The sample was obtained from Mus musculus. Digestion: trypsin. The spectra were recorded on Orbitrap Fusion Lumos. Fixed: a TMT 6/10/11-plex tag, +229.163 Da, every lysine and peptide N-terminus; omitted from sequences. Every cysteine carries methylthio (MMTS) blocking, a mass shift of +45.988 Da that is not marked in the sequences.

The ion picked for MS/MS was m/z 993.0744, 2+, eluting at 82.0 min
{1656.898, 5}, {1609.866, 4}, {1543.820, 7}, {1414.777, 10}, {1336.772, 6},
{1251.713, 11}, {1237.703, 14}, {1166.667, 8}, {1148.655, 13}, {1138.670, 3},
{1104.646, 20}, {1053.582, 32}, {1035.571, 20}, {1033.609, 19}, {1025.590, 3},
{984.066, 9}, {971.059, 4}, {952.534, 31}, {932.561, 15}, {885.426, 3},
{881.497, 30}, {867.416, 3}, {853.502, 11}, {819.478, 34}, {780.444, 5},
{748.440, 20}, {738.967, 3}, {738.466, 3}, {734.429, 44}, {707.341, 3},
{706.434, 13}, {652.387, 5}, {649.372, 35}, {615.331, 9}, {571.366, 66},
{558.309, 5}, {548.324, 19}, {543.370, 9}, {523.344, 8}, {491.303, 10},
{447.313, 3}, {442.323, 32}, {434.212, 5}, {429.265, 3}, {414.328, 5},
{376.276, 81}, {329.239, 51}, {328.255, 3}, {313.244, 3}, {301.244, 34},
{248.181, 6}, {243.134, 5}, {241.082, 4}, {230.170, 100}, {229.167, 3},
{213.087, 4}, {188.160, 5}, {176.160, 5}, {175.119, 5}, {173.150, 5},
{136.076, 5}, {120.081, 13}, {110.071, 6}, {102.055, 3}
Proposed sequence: VIQ[+0.9840]YFATIAVTGDK (very high)
Mods: deamidation on Q3
Theoretical neutral mass: 1984.1287 Da
Share of listed intensity explained: 88%
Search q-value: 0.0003
Precursor neutral mass: 1984.134 Da
Residues the ladder does not order: none
Annotation: immonium F at 120.081 | immonium Y at 136.076 | tag ion at 230.170 | IQ[+0.9840] internal at 243.134 | a1 at 301.244 | b1 at 329.239 | y1 at 376.276 | a2 at 414.328 | b2 at 442.323 | y2 at 491.303 | a3 at 543.370 | y3 at 548.324 | b3 at 571.366 | y4 at 649.372 | a4 at 706.434 | b4 at 734.429 | y5 at 748.440 | y6 at 819.478 | a5 at 853.502 | b5 at 881.497 | y7 at 932.561 | b6 at 952.534 | p-H2O++ at 984.066 | a7 at 1025.590 | y8 at 1033.609 | b7-H2O at 1035.571 | b7 at 1053.582 | y9 at 1104.646 | a8 at 1138.670 | b8-H2O at 1148.655 | b8 at 1166.667 | b9 at 1237.703 | y10 at 1251.713 | b10 at 1336.772 | y11 at 1414.777 | y12 at 1543.820 | b13 at 1609.866 | y13 at 1656.898